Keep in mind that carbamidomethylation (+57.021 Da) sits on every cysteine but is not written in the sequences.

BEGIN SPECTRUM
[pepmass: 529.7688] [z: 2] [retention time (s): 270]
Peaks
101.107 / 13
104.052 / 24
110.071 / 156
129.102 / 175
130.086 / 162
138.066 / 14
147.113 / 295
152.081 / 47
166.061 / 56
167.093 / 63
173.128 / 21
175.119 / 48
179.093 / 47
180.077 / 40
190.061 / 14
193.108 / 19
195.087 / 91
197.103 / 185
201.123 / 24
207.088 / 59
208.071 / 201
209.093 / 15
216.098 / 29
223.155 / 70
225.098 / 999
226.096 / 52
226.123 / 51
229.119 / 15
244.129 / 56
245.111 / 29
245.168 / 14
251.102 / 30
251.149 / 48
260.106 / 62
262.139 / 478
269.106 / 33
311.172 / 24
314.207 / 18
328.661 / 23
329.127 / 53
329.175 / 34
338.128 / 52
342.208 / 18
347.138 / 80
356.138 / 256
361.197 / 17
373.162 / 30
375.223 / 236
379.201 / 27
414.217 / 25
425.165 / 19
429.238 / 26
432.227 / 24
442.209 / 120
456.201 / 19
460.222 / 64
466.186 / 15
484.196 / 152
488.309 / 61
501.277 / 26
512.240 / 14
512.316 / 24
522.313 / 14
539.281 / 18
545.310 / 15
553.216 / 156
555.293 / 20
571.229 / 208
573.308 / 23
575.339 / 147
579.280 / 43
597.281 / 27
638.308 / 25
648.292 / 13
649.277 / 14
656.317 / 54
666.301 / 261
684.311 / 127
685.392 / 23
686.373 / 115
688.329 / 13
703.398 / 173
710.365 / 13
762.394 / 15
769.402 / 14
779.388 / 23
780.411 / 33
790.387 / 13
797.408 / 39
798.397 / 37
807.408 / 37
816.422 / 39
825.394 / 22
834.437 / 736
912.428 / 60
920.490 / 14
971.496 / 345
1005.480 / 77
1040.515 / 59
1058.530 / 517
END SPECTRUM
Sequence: SHMQSIIDK
ID confidence: 99%
Competing matches: none in contention
Modified residues: none; Elemental formula: C44H75N13O15S; Intensity explained: 78%; Bonds covered: 8 of 8
Marked peaks: 225.098: b(2); 834.437: y(7); 1058.530: precursor; 262.139: y(2); 971.496: y(8); 147.113: y(1); 666.301: b(6)-H2O; 356.138: b(3); 375.223: y(3); 571.229: b(5); 197.103: a(2); 129.102: y(1)-H2O; 703.398: y(6); 130.086: y(1)-NH3; 553.216: b(5)-H2O; 110.071: immonium H; 484.196: b(4); 575.339: y(5); 684.311: b(6); 686.373: y(6)-NH3; 347.138: internal MQS; 460.222: internal MQSI; 260.106: internal MQ; 488.309: y(4); 912.428: b(8); 207.088: b(2)-H2O; 244.129: y(2)-H2O; 656.317: a(6); 329.127: internal MQS-H2O; 338.128: b(3)-H2O; 816.422: y(7)-H2O; 269.106: internal HM; 245.111: y(2)-NH3; 216.098: internal QS; 201.123: internal SI; 104.052: immonium M; 685.392: y(6)-H2O; 779.388: b(7)-H2O; 173.128: internal SI-CO; 456.201: a(4); 314.207: internal SII; 466.186: b(4)-H2O; 229.119: internal ID; 101.107: immonium K

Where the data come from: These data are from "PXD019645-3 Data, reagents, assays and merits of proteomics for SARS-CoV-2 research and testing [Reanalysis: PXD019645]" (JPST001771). Conditions of this sample: material: cells. Proteins were proteolysed with trypsin. Spectra were acquired on Orbitrap Fusion Lumos.